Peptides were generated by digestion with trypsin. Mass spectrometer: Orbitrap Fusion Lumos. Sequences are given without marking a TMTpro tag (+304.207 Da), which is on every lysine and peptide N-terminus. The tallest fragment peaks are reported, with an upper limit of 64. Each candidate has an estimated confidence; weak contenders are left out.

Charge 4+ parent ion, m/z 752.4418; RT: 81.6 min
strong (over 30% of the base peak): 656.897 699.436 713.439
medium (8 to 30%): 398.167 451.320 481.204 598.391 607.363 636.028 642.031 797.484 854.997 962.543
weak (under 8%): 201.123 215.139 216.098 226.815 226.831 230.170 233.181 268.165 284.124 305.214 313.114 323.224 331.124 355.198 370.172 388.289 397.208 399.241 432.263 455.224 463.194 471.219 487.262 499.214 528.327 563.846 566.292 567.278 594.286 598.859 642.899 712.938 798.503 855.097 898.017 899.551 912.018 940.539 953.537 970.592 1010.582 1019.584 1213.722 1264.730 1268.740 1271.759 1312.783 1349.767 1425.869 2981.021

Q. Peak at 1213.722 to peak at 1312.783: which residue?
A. The residue matching the gap of 99.061 is valine (V), residue mass 99.068.

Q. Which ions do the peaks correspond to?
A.
  451.320 y1
  598.391 y2
  699.436 y3
  798.503 y4
  899.551 y5
  970.592 y6
  528.327 b4^2
  563.846 b5^2
  1213.722 b6
  607.363 b6^2
  1312.783 b7
  656.897 b7^2
  1425.869 b8
  713.439 b8^2
  797.484 b10^2
  854.997 b11^2
  912.018 b12^2
  962.543 b13^2
  953.537 b13-18^2
  201.123 int. TV
  215.139 int. TL
  216.098 int. NT
  284.124 int. PAD
  313.114 int. DNT-18
  331.124 int. DNT
  397.208 int. LPAD
  398.167 int. PADN
  499.214 int. PADNT
  305.214 whole tag

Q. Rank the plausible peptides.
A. FKGNASVLPADNTLATVTFK (prob. 0.99)

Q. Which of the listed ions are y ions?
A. y1, y2, y3, y4, y5 and y6.

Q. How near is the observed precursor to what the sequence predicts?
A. Referenced to the computed m/z of 752.4416, the error is +0.3 ppm.

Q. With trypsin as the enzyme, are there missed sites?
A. The count is 1, after K2.

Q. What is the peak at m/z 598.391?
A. The annotation at m/z 598.391 is y2, which stands for the last 2 residues (FK), charge 1+.